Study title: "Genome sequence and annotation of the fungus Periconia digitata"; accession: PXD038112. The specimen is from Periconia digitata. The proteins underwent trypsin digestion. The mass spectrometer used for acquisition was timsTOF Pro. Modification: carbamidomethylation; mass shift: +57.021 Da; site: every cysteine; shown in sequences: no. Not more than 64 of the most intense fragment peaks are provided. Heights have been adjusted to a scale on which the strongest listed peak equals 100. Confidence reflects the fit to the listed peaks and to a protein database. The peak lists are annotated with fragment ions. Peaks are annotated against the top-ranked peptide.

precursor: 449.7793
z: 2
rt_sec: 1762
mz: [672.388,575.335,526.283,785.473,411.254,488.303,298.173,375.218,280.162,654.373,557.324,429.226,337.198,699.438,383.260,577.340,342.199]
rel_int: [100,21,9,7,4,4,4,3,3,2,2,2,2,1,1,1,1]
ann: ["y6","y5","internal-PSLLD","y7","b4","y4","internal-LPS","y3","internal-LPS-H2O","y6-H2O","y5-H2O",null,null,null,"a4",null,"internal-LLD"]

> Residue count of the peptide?
Its length is 8 residues.

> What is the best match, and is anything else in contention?
LLPSLLDK (prob. 0.99)

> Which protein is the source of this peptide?
UDP-galactopyranose mutase (PDIGIT_LOCUS7641, A0A9W4XN45), residues 457 to 464.

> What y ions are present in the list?
y3, y4, y5, y6 and y7.

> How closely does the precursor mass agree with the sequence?
m/z calculated: 449.7840. Resulting error: -10.5 ppm.

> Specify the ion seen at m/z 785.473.
You are looking at y7 at m/z 785.473, which corresponds to the last 7 residues (LPSLLDK), charge 1+.